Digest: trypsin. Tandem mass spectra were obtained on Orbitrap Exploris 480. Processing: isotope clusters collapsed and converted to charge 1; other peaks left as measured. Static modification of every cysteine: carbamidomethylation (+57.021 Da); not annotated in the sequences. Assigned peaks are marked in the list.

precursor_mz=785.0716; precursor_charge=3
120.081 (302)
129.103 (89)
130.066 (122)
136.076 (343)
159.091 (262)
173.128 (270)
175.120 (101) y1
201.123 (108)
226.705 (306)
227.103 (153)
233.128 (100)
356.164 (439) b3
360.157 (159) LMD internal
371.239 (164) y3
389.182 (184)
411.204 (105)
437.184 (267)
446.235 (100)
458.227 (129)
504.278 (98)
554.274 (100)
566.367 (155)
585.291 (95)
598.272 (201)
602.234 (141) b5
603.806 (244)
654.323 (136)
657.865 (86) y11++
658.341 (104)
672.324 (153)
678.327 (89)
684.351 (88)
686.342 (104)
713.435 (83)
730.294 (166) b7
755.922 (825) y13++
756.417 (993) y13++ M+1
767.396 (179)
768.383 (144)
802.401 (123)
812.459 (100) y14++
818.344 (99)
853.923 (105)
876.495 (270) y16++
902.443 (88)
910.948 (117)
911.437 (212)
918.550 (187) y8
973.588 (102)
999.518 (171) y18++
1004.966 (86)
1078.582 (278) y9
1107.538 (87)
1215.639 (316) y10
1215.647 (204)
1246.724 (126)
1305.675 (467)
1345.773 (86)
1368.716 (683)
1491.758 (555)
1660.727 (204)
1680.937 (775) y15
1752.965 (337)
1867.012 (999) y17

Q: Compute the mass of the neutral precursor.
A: By the relation M = (m/z − 1.00728) × 3, M is 2352.193 Da.

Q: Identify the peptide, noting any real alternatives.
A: (-17.03)-QMLMDAGLPVVHCPSHIIPVR, probability 99%

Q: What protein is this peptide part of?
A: 5-aminolevulinate synthase, non-specific, mitochondrial (ALAS1, P13196), residues 513 to 533.

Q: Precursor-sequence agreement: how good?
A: Calc. m/z 785.0708, error +1.1 ppm.